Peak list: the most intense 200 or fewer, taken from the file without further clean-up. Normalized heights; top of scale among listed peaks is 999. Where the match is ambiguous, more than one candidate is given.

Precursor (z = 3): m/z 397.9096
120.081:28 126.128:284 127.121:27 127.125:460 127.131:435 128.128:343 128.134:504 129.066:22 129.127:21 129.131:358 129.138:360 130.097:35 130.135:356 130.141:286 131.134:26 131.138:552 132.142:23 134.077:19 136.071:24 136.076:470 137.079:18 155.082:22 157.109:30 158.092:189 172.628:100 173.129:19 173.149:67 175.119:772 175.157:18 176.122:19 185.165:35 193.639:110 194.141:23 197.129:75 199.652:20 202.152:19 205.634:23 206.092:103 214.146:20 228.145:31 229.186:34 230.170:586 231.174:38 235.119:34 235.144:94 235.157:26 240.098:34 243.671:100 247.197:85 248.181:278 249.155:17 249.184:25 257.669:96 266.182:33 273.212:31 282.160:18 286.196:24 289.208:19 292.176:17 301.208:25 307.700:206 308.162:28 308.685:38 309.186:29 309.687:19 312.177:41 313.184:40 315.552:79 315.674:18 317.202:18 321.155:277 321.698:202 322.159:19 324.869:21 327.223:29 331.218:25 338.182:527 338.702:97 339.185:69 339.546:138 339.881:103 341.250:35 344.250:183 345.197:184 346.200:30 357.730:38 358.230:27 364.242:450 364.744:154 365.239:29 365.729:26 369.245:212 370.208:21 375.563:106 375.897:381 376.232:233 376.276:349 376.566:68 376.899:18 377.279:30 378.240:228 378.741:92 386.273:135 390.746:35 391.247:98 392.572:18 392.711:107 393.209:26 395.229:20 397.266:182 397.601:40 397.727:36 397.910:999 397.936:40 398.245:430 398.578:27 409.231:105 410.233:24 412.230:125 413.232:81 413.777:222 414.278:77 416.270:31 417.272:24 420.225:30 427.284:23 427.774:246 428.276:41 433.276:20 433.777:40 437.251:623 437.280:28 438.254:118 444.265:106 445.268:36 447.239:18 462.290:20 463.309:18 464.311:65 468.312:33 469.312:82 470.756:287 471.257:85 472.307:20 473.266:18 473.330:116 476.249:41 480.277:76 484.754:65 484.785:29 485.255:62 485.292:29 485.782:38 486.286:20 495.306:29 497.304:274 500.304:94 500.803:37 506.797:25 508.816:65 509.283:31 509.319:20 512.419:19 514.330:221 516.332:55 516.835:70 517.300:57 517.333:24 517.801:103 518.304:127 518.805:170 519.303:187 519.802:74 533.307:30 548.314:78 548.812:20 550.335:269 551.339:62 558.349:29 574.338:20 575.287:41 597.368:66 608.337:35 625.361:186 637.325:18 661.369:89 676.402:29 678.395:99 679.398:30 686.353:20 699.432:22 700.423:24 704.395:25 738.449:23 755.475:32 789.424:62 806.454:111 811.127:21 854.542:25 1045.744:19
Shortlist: {"[TMT6plex]-RQQLVYR": "99%"}
Monoisotopic mass: 1190.7087 Da; Precursor error: -1.4 ppm; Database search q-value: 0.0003; Stretches of unproven order: none
Identified fragments: 397.91 precursor³⁺ | 175.12 y1 | 437.25 y3 | 230.17 tag ion | 131.14 tag reporter | 338.18 y2 | 128.13 tag reporter | 136.08 imm. Y | 127.13 tag reporter | 127.13 tag reporter | 398.25 precursor³⁺+i | 129.14 tag reporter | 129.13 tag reporter | 130.14 tag reporter | 128.13 tag reporter | 130.14 tag reporter | 126.13 tag reporter | 321.16 y2-NH3 | 497.30 b2-NH3 | 550.34 y4 | 427.77 b5²⁺ | 378.24 b4²⁺ | 514.33 b2 | 321.70 b3²⁺ | 158.09 y1-NH3 | 625.36 b3-NH3 | 386.27 b1 | 438.25 y3+i | 806.45 y6 | 193.64 b1²⁺ | 678.40 y5 | 257.67 b2²⁺ | 500.30 b6-H2O²⁺ | 378.74 b4²⁺+i | 661.37 y5-NH3 | 339.19 y2+i | 789.42 y6-NH3 | 551.34 y4+i | 428.28 b5²⁺+i | 231.17 tag ion+i | 500.80 b6-H2O²⁺+i | 755.48 b4 | 420.23 y3-NH3 | 679.40 y5+i | 157.11 y1-H2O | 533.31 y4-NH3 | 127.12 tag reporter | 398.58 precursor³⁺+2i | 131.13 tag reporter | 854.54 b5 | 738.45 b4-NH3 | 194.14 b1²⁺+i | 132.14 tag reporter+i | 370.21 QQL internal | 129.13 tag reporter | 176.12 y1+i | 322.16 y2-NH3+i | 137.08 imm. Y+i | 249.16 b2-NH3²⁺

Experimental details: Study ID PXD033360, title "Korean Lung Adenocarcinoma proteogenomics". Species: Homo sapiens. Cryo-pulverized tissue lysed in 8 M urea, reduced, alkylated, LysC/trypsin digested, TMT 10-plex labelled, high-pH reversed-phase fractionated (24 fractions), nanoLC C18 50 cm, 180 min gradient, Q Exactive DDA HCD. Sample conditions: material: lung tissue; clinical group: never-smoker lung adenocarcinoma without EGFR or ALK alteration; extract: tryptic peptides, high-pH reversed-phase fraction, global proteome; fraction: 15. Digestion protease: trypsin. Recorded with HCD fragmentation (instrument: Q Exactive).